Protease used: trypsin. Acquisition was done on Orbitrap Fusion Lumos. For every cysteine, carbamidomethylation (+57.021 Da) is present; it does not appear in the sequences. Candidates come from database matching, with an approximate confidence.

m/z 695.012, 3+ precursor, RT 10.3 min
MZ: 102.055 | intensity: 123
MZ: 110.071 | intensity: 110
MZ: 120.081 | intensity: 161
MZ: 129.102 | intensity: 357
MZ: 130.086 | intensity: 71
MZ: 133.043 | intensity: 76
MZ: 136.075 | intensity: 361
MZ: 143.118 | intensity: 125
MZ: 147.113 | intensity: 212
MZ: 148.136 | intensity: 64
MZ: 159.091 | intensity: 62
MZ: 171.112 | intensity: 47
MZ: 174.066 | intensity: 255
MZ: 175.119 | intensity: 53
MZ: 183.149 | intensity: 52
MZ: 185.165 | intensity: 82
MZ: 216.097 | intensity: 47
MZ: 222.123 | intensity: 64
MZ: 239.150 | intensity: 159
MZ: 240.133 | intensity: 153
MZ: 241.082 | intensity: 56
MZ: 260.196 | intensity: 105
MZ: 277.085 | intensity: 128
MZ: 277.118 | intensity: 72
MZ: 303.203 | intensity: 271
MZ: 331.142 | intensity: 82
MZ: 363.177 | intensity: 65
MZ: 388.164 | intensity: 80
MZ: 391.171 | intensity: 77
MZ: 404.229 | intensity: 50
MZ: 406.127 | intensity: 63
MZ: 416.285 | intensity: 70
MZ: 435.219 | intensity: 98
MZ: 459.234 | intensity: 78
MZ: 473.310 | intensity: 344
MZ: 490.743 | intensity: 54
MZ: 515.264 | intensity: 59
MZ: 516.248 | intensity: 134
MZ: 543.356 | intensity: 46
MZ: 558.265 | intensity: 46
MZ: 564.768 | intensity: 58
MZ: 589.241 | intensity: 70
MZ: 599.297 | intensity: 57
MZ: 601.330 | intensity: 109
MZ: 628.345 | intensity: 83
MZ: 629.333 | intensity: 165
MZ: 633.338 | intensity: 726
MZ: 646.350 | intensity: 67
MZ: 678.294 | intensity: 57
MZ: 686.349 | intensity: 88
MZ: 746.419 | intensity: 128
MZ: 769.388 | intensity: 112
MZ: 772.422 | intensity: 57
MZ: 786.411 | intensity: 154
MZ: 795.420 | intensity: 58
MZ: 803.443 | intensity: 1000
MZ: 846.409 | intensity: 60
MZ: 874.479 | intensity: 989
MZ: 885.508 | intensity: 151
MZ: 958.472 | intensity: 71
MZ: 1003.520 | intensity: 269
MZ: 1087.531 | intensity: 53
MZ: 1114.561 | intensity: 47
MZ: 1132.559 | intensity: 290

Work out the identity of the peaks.
imm E: 102.055
b2-H2O^2+: 120.081
y1-H2O: 129.102
y1-NH3: 130.086
imm C(cam): 133.043
IG-CO internal: 143.118
y1: 147.113
IG internal: 171.112
b2-H2O: 239.150
b2-NH3: 240.133
M[Oxidation]E internal: 277.085
FE internal: 277.118
y3: 303.203
GIC internal: 331.142
GICG internal: 388.164
b3: 404.229
M[Oxidation]EE internal: 406.127
y4: 416.285
y5: 473.310
b4-H2O: 515.264
b4-NH3: 516.248
b5-H2O: 628.345
b5-NH3: 629.333
y6: 633.338
b5: 646.350
b6-NH3: 686.349
y7: 746.419
b7-H2O: 786.411
y8: 803.443
y9: 874.479
y10: 1003.520
y11-H2O: 1114.561
y11: 1132.559

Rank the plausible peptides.
1. QKFEIGTM[Oxidation]EEAGICGLGVK (prob. 0.99)

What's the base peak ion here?
m/z 803.443, ion y8, the last 8 residues (GICGLGVK), charge 1+.